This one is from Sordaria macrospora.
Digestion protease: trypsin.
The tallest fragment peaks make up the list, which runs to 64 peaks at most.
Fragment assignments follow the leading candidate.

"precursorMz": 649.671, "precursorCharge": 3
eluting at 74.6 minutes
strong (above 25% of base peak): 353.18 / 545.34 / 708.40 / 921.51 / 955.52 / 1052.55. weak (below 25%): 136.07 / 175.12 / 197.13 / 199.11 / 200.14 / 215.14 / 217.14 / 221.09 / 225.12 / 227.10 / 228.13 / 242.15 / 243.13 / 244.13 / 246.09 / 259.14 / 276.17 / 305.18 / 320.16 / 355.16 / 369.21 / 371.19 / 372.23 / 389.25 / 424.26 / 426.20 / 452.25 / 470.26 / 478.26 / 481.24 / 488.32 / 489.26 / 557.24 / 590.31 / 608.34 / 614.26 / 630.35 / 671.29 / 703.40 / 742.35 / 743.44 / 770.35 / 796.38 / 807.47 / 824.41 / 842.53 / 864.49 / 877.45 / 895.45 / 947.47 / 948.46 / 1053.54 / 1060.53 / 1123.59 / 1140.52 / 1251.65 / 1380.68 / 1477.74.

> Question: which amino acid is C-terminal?
Arginine (R)

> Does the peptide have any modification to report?
No, nothing to report.

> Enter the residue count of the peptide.
The peptide has 18 residues.

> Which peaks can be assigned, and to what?
m/z 175.12: y1 +R
m/z 276.17: y2 +T
m/z 389.25: y3 +L
m/z 488.32: y4 +V
m/z 545.34: y5 +G
m/z 708.40: y6 +Y
m/z 807.47: y7 +V
m/z 864.49: y8 +G
m/z 921.51: y9 +G
m/z 1052.55: y10 +M
m/z 1123.59: y11 +A
m/z 1251.65: y12 +Q
m/z 1380.68: y13 +E
m/z 1477.74: y14 +P
m/z 243.13: b2 +EI
m/z 371.19: b3 +Q
m/z 470.26: b4 +V
m/z 824.41: b7 +PEQ
m/z 895.45: b8 +A
m/z 1140.52: b11 +MGG
m/z 259.14: y2-17
m/z 372.23: y3-17
m/z 225.12: b2-18
m/z 353.18: b3-18
m/z 452.25: b4-18
m/z 877.45: b8-18
m/z 215.14: a2
m/z 197.13: int VP
m/z 199.11: int PE-28
m/z 200.14: int QV-28
m/z 221.09: int YG
m/z 227.10: int PE
m/z 228.13: int QV
m/z 242.15: int IQ
m/z 246.09: int MGG
m/z 320.16: int GVY
m/z 355.16: int PEQ
m/z 426.20: int PEQA
m/z 557.24: int PEQAM
m/z 614.26: int PEQAMG

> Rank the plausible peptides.
EIQVPEQAMGGVYGVLTR
Match confidence: 99%

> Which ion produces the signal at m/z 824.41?
Identity of m/z 824.41: b7 - the first 7 residues (EIQVPEQ), charge 1+.

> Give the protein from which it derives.
Elongation factor 2 (SMACR_00852, A0A8S9A7J5), residues 733 to 750.

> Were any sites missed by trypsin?
Missed cleavages: none.